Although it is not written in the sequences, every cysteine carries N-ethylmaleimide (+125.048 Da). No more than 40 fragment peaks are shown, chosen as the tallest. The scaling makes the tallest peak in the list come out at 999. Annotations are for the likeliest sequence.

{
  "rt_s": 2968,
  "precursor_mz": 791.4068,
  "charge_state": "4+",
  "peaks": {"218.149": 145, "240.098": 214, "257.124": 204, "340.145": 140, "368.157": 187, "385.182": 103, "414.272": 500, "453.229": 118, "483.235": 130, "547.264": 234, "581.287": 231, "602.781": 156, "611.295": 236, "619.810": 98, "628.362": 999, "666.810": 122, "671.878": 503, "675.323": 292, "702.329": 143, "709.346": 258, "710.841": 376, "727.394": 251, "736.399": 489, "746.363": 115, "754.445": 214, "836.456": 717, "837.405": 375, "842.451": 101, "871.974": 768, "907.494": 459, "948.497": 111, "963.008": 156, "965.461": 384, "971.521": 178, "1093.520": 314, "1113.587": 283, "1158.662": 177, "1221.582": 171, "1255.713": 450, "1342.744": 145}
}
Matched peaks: 218.149 y2 +AK, 414.272 y4 +PV, 754.445 y8, 1158.662 y12, 1255.713 y13 +P, 628.362 y13++, 1342.744 y14 +S, 671.878 y14++, 736.399 y15++ +E, 836.456 y17++ +SI, 871.974 y18++ +A, 907.494 y19++ +A, 971.521 y20++ +Q, 340.145 b3 +MAH, 453.229 b4 +L, 581.287 b5 +Q, 709.346 b6 +Q, 837.405 b7 +Q, 965.461 b8 +Q, 483.235 b8++, 1093.520 b9 +Q, 547.264 b9++, 1221.582 b10 +Q, 611.295 b10++, 675.323 b11++ +Q, 710.841 b12++ +A, 746.363 b13++ +A, 727.394 y15-H2O++, 963.008 y20-NH3++, 602.781 b10-NH3++, 666.810 b11-NH3++, 702.329 b12-NH3++, 257.124 QQ internal, 385.182 QQQ internal
Peptide: MAHLQQQQQQQAASIESPPLGHGPSVPVAK [secure, 99%]
Precursor mass error: -1.9 ppm
Matched intensity: 91%
Backbone bonds with an ion: 18 of 29
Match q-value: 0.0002
Precursor neutral mass: 3161.598 Da
Residues whose order the peaks leave open: M1-H3, S14-I15, P19-H22, G23-V26, P27-V28, A29-K30

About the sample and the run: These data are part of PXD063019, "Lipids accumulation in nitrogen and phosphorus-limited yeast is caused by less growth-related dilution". Organisms in this study: Yarrowia lipolytica and Rhodotorula toruloides. Sample details: strain: IFO0880; material: cells; method: label-free data-dependent acquisition, Orbitrap Fusion Lumos. Proteins were subjected to digestion with trypsin. Precursors were fragmented using HCD.